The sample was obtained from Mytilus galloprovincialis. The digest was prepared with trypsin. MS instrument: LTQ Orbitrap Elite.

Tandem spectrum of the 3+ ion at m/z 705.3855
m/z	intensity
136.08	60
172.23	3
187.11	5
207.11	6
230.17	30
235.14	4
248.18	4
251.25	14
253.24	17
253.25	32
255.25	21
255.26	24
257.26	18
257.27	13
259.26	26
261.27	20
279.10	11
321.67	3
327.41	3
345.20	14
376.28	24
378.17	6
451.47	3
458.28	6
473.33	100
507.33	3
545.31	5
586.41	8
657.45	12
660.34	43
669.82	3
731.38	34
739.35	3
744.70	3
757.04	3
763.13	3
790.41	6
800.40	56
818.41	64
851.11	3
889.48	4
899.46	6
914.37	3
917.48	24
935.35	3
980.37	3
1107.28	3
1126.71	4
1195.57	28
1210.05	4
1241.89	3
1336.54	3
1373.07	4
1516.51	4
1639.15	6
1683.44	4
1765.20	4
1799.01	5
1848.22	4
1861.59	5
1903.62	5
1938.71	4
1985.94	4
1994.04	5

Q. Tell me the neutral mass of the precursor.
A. From (m/z − 1.00728) × 3 we get 2113.135 Da.

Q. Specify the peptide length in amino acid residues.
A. Residue count: 15.

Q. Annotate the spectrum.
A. y2 473.33, b6 818.41, imm Y 136.08, b6-H2O 800.40, b4 660.34, b5 731.38, whole tag 230.17, b9 1195.57, b7 917.48, y1 376.28, b1 345.20, y4 657.45, internal YD 279.10, y3 586.41, internal VYD 378.17, b7-H2O 899.46, a6 790.41, b2 458.28, internal SV 187.11, b3 545.31, a7 889.48

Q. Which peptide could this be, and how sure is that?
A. (+229.16)-DISDASVYDVYALPK(+229.16)
Chance of being right: 0.99

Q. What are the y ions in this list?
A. y1, y2, y3 and y4.

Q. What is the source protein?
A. 40S ribosomal protein S26 (MGAL_10B021156, A0A8B6EK07), residues 52 to 66.

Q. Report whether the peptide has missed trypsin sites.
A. None present.

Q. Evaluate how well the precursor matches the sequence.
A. The calculated m/z equals 705.3856; accordingly, the error equals -0.1 ppm.